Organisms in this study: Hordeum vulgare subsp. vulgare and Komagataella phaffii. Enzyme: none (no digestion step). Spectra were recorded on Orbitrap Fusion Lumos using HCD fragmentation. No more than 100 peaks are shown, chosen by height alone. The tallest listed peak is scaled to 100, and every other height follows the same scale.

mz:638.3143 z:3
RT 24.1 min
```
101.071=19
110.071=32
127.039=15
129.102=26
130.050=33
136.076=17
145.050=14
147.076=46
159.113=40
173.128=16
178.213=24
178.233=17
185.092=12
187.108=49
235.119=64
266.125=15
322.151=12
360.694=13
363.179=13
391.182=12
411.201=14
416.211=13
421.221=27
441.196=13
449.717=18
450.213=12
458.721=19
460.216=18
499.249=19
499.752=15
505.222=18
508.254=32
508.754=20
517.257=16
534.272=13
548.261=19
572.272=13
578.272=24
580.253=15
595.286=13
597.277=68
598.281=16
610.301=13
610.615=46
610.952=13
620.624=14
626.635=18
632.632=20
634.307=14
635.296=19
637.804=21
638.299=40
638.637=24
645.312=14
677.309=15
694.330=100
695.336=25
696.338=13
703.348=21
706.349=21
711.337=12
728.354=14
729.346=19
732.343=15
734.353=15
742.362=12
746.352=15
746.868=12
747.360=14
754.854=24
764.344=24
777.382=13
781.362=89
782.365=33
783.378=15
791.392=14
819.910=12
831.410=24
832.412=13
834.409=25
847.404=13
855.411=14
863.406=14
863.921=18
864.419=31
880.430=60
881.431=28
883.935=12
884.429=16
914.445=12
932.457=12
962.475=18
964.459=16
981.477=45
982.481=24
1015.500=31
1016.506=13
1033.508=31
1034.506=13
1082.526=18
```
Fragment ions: y(1) +Q = 147.076, y(4) +QGQ = 460.216, y(5) +H = 597.277, y(6) +P = 694.330, y(7) +S = 781.362, y(7)²⁺ = 391.182, y(8) +V = 880.430, y(9) +T = 981.477, y(10) +T = 1082.526, y(14)²⁺ = 746.868, y(16)²⁺ +PH = 863.921, b(2) +VS = 187.108, b(4) +PH = 421.221, b(7) +PGQ = 703.348, b(8) +Q = 831.410, b(8)²⁺ = 416.211, b(9) +T = 932.457, b(10) +T = 1033.508, b(10)²⁺ = 517.257, b(12)²⁺ +VS = 610.301, b(15)²⁺ +PHQ = 791.392, b(16)²⁺ +G = 819.910, b(17)²⁺ +Q = 883.935, y(1)-NH3 = 130.050, y(5)-NH3 = 580.253, y(6)-NH3 = 677.309, y(7)-NH3 = 764.344, y(8)-NH3 = 863.406, y(9)-NH3 = 964.459, y(16)-NH3²⁺ = 855.411, b(9)-H2O = 914.445, b(10)-H2O = 1015.500, b(10)-H2O²⁺ = 508.254, a(2) = 159.113, p-NH3³⁺ = 632.632, int(SP) = 185.092, int(PH) = 235.119, int(HQ) = 266.125, int(SPH) = 322.151, int(PHQ) = 363.179, int(PGQQ) = 411.201, int(SPHQ) = 450.213, int(PHQGQ) = 548.261, int(PHPGQQ) = 645.312, Imm-Q = 101.071, Imm-H = 110.071, b(10)-H2O²⁺ iso1 = 508.754, y(5) iso1 = 598.281, y(6) iso1 = 695.336, y(6) iso2 = 696.338, y(7) iso1 = 782.365, b(8) iso1 = 832.412, y(16)²⁺ iso1 = 864.419, y(8) iso1 = 881.431, b(17)²⁺ iso1 = 884.429, y(9) iso1 = 982.481, b(10)-H2O iso1 = 1016.506, b(10) iso1 = 1034.506
Peptide matches:
1. VSPHPGQQTTVSPHQGQQ (firm)
PTMs: none | Error: +1.2 ppm | Share of listed intensity explained: 66% | Cleavages seen: 13 of 17 | Neutral mass: 1911.921 Da